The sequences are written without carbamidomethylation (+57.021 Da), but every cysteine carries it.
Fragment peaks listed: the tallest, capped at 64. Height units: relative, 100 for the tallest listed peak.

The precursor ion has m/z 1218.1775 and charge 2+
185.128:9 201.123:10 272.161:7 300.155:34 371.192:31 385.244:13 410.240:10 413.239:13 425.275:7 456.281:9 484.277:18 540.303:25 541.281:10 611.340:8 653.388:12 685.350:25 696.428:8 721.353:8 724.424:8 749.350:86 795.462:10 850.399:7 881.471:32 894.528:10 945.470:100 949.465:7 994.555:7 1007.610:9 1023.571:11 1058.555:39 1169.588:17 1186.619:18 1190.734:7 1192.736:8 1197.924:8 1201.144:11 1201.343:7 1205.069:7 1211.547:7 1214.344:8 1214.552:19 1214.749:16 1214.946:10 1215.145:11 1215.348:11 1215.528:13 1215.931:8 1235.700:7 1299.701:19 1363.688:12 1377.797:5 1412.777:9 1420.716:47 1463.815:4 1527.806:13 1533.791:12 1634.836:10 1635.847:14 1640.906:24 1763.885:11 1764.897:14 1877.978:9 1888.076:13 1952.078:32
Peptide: LADIAPTILDILQLPVPAEM(ox)TGK
Match confidence: almost certain, 99%
Runners-up: none close
Modifications: oxidation on M20
Molecular formula: C110H187N25O34S
Calculated mass: 2434.3393 Da
Precursor mass error: +0.5 ppm
Explained intensity: 63%
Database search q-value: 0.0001
Source protein: 2,3-bisphosphoglycerate-independent phosphoglycerate mutase (gpmI, P74507)
Residues: 489-511
Neutral mass: 2434.340 Da
Interpreted peaks: 185.13 is b2; 272.16 is a3; 300.16 is b3; 371.19 is int. ADIA; 385.24 is a4; 413.24 is b4; 425.28 is int. PTIL; 456.28 is a5; 484.28 is b5; 540.30 is int. PTILD; 653.39 is int. PTILDI; 685.35 is y7-64; 749.35 is y7; 795.46 is b8; 881.47 is y9-64; 945.47 is y9; 994.56 is y10-64; 1023.57 is b10; 1058.56 is y10; 1169.59 is y11-17; 1186.62 is y11; 1235.70 is y12-64; 1299.70 is y12; 1377.80 is b13; 1412.78 is y13; 1463.82 is y14-64; 1527.81 is y14; 1640.91 is y15; 1888.08 is y18-64; 1952.08 is y18
Another precursor seems to contribute: SIAVGMIETLGFPAVVEAADSMVK [z=2] - 201.12 is b2; 721.35 is y7; 850.40 is y8; 949.47 is y9; 1363.69 is y13; 1420.72 is y14; 1533.79 is y15; 1634.84 is y16; 1763.89 is y17

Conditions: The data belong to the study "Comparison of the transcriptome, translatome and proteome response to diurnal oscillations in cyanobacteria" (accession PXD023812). The analysed material came from Synechocystis sp. PCC 6803 substr. GT-I. Recorded for this sample: strain: PCC 6803 substrain GT-I; material: cells; medium: BG-11; setting: turbidostat photobioreactor, artificial day-night light regime, 7% CO2. For digestion, trypsin was used. MS2 spectra: HCD, acquired on Q Exactive HF.